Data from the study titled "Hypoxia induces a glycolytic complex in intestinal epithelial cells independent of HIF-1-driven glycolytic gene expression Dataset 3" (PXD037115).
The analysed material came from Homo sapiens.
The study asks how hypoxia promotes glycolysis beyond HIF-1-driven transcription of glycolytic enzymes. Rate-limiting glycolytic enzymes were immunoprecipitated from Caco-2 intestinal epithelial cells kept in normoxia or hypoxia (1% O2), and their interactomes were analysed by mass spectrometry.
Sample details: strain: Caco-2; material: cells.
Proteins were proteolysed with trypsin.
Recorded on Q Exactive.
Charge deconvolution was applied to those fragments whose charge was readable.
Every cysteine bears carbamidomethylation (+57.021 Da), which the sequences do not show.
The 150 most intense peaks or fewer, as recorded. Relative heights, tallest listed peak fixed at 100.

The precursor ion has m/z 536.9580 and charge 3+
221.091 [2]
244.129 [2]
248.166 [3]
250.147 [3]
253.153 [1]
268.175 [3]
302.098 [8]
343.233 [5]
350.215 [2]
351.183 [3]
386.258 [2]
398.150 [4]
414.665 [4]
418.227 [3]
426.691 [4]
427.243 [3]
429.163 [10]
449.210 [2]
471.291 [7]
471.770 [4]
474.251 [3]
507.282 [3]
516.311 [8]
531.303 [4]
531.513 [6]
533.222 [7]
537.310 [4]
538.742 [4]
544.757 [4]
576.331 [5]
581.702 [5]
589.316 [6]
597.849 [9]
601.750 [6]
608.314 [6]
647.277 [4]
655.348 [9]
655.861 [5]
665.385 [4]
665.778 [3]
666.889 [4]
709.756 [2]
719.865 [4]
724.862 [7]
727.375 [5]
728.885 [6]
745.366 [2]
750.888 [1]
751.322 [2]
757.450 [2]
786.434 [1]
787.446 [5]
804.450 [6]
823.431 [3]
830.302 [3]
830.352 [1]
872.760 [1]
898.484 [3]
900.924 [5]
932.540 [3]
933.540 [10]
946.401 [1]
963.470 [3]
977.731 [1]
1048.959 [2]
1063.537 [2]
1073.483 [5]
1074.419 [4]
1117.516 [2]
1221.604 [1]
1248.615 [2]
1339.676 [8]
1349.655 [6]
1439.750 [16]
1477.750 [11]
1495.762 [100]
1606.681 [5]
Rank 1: IGEDYVKDLSQLTK
Probability: 99%
Modifications: none | Intensity explained: 43% | Cleavages seen: 9 of 13 | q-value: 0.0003 | Source protein: Glycogen phosphorylase, liver form (PYGL, P06737) | Order taken from the database: D8-L9, S10-Q11, L12-K14
Interpreted peaks:
KD internal: 244.129
GED internal: 302.098
y3-H2O: 343.233
y4-H2O: 471.291
y9++: 516.311
y5: 576.331
y10-NH3++: 589.316
y10++: 597.849
y11++: 655.348
y12++: 719.865
y7-H2O: 786.434
y7: 804.450
y8: 932.540
b11: 1248.615
y13-H2O: 1477.750
y13: 1495.762